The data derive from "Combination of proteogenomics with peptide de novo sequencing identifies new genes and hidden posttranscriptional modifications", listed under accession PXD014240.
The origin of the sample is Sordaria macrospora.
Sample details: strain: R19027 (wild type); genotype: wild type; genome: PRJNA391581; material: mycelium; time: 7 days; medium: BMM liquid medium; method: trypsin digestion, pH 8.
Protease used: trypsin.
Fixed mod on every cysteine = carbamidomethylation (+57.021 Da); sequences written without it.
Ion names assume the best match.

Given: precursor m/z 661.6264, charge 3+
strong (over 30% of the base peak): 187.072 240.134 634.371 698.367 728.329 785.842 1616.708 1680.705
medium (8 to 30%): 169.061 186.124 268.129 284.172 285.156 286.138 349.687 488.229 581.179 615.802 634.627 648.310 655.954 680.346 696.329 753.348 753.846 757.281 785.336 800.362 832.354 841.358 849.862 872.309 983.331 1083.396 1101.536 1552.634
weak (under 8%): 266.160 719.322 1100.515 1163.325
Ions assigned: y2+ +HK 284.172; y4+ +GM[Oxidation] 488.229; y6+ +PL 698.367; y6++ 349.687; y10+ 1100.515; y14++ 785.336; b2+ +EG 187.072; b3+ +V 286.138; b15+ 1552.634; y2-H2O+ 266.160; y6-CH4SO+ 634.371; y13-NH3++ 719.322; y15-NH3+ 1680.705; b2-H2O+ 169.061; b3-H2O+ 268.129; b16-H2O++ 841.358; parent-NH3+++ 655.954; GK internal 186.124; GVQ internal 285.156
Best match: EGVQDCGHGCGKPLGM[Oxidation]HK
Probability: 90%
Close rivals: none
Mods: oxidation on M16; Molecular formula: C79H127N27O27S3; Calculated mass: 1981.8557 Da; Bonds covered: 8 of 17; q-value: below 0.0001; Protein's organism: Sordaria macrospora; Order taken from the database: E1-G2, D5-H8, G9-K12, P13-L14, H17-K18